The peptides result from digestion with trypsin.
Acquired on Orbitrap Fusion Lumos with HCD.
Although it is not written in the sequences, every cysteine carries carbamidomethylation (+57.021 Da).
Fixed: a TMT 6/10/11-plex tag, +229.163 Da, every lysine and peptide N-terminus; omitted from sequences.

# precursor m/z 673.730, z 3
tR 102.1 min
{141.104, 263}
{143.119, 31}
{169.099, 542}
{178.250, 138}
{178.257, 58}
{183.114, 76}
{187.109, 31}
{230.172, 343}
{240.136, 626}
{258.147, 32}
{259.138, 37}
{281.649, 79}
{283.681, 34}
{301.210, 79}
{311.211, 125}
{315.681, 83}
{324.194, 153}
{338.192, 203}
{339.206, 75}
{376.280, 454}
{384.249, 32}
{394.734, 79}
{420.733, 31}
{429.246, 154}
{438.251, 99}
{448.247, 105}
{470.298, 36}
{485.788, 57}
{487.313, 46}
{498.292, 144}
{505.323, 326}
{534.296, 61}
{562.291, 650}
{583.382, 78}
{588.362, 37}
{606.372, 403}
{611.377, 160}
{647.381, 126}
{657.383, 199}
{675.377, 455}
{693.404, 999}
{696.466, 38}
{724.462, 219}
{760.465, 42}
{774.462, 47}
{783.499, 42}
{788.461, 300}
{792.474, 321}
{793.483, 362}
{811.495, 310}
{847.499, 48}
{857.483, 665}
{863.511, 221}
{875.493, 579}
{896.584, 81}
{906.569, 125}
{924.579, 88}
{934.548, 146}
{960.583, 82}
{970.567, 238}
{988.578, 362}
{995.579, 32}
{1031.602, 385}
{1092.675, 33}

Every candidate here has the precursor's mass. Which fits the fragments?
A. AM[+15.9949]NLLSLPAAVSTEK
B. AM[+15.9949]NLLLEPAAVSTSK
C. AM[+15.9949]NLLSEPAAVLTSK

Answer: A
How many b and y ions does each candidate match? 15 for A, 6 for B and 7 for C.

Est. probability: 99%
Ions assigned: y4 = 693.404; b6-H2O = 857.483; b3 = 562.291; int(PAA) = 240.136; b6 = 875.493; int(PA) = 169.099; b4 = 675.377; y1 = 376.280; y3 = 606.372; y8 = 1031.602; b7 = 988.578; cleaved tag = 230.172; y2 = 505.323; y5 = 792.474; b6-CH4SO = 811.495; b5 = 788.461; int(PA-CO) = 141.104; b7-H2O = 970.567; y6 = 863.511; b5-CH4SO = 724.462; b4-CH4SO = 611.377; y7 = 934.548; b3-CH4SO = 498.292; a4 = 647.381; b2 = 448.247; b7-CH4SO = 924.579; a7 = 960.583; b1 = 301.210; int(PAAV) = 339.206; a3 = 534.296; a6 = 847.499; y5-H2O = 774.462; y2-H2O = 487.313; a5 = 760.465; y3-H2O = 588.362; b9-CH4SO = 1092.675; int(AVS) = 258.147; b2-CH4SO = 384.249; int(VS) = 187.109